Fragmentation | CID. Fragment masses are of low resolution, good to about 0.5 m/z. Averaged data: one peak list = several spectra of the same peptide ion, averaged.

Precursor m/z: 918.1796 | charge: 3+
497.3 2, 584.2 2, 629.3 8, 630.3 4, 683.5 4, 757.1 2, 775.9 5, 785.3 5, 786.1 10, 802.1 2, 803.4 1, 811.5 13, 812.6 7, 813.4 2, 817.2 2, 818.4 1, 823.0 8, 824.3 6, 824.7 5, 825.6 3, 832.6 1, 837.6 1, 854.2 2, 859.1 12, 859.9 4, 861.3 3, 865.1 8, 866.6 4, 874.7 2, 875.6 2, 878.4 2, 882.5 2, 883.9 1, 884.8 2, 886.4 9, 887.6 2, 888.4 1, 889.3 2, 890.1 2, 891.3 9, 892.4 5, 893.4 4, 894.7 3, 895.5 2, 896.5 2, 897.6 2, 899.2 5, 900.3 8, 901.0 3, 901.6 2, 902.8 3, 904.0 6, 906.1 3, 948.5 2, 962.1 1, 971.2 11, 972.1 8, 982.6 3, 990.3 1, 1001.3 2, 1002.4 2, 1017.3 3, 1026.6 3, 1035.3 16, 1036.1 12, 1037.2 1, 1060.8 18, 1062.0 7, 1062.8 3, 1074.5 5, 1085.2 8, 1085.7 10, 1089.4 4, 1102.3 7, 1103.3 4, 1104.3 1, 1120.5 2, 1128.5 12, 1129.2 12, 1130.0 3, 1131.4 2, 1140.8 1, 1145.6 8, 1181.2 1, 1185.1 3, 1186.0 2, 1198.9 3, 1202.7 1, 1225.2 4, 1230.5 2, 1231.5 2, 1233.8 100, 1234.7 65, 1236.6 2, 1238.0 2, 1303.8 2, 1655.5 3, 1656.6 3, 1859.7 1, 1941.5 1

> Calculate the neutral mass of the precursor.
2751.517 Da. Working: subtract the proton mass 1.00728 from the m/z, then multiply by 3.

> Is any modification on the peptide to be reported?
No modification to report.

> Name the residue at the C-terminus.
Residue: lysine (K).

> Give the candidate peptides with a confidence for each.
TGKPLSVELGPGLAETIYDGIQRPLK (prob. 99%)

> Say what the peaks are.
497.3  b5
584.2  b6
683.5  b7
775.9  b16^2
811.5  y7
886.4  y16^2
971.2  y18^2
982.6  b10
1035.3  y19^2
1085.2  y20^2
1128.5  y21^2
1185.1  y22^2
1198.9  b23^2
1233.8  y23^2